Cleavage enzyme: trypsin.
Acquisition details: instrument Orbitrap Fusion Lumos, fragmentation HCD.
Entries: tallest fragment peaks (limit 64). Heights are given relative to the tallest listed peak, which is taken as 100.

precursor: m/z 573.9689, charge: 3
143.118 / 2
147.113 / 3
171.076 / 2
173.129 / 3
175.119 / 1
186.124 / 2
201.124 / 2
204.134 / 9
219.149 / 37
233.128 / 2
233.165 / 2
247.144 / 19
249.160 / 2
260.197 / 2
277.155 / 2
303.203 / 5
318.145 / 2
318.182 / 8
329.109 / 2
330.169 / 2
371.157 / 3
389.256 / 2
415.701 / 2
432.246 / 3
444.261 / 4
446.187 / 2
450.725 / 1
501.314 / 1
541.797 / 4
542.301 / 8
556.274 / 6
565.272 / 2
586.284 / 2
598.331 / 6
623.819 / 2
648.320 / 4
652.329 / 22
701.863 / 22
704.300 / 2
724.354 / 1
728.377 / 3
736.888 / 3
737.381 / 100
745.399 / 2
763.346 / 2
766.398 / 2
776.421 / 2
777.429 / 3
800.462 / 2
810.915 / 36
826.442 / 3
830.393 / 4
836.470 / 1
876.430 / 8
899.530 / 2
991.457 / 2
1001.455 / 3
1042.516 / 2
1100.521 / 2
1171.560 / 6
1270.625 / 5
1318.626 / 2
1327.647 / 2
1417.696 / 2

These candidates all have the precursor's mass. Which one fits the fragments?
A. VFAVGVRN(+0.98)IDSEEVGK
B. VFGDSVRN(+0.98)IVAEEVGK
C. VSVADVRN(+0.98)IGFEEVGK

Option A: VFAVGVRN(+0.98)IDSEEVGK.

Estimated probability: 0.99
Ions assigned: {"y1": 147.113, "y2": 204.134, "y3": 303.203, "y4": 432.246, "y6": 648.320, "y7": 763.346, "y8": 876.430, "y9": 991.457, "y11(2+)": 623.819, "y12(2+)": 652.329, "y13(2+)": 701.863, "y14(2+)": 737.381, "y15(2+)": 810.915, "b2": 247.144, "b3": 318.182, "b13": 1417.696, "y2-H2O": 186.124, "y14-H2O(2+)": 728.377, "a2": 219.149}